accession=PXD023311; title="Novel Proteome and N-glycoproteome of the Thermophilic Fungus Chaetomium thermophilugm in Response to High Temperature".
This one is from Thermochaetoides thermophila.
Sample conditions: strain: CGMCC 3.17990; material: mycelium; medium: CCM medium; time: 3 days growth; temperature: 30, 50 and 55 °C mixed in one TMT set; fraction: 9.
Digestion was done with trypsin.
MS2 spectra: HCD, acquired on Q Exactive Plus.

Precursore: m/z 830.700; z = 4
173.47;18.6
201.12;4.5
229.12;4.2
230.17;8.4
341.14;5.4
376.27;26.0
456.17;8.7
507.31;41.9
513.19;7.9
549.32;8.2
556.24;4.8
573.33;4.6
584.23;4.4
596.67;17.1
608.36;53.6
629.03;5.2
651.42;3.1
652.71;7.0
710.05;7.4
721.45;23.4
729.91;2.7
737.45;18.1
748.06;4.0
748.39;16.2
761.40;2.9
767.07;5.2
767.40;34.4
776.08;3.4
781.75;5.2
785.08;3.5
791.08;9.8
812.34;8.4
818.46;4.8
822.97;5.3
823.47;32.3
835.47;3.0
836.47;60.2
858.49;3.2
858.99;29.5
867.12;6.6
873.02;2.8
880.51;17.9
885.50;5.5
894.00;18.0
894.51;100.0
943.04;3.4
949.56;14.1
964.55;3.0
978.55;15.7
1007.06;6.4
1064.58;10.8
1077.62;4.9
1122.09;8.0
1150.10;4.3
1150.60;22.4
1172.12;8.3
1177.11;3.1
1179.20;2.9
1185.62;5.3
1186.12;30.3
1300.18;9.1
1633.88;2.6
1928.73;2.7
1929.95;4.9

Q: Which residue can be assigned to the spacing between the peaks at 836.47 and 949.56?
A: The residue matching the gap of 113.09 is leucine or isoleucine (L/I), residue mass 113.08.

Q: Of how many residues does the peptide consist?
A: Number of residues: 24.

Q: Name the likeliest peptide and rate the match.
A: (tmt)-VK(tmt)K(tmt)EEGDGDAAPAGDDGAIDLTMK(tmt)
Probability correct: 0.99

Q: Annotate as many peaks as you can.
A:
mz,ion
894.51,b11++
836.47,y5
608.36,y3
507.31,y2
767.40,b17+++
823.47,b9++
1186.12,b18++
858.99,b10++
376.27,y1
721.45,y4
1150.60,b17++
737.45,b7++
596.67,b11+++
748.39,b16+++
978.55,b13++
949.56,y6
1064.58,b15++
791.08,b18+++
1300.18,b20++
456.17,internal-PAGDD
230.17,tag ion
549.32,b9+++
1122.09,b16++
513.19,internal-PAGDDG
710.05,b15+++
652.71,b13+++
867.12,b20+++
1007.06,b14++
885.50,b11-H2O++
341.14,internal-PAGD
629.03,b12+++
1077.62,y8
818.46,y5-H2O
201.12,internal-ID-CO
229.12,internal-ID
943.04,b12++
1177.11,b18-H2O++
651.42,b5++

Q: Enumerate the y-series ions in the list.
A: y1, y2, y3, y4, y5, y6 and y8.

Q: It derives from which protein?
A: Initiation factor 2 beta-like protein (CTHT_0051270, G0SDC3, Chaetomium thermophilum), residues 106 to 129.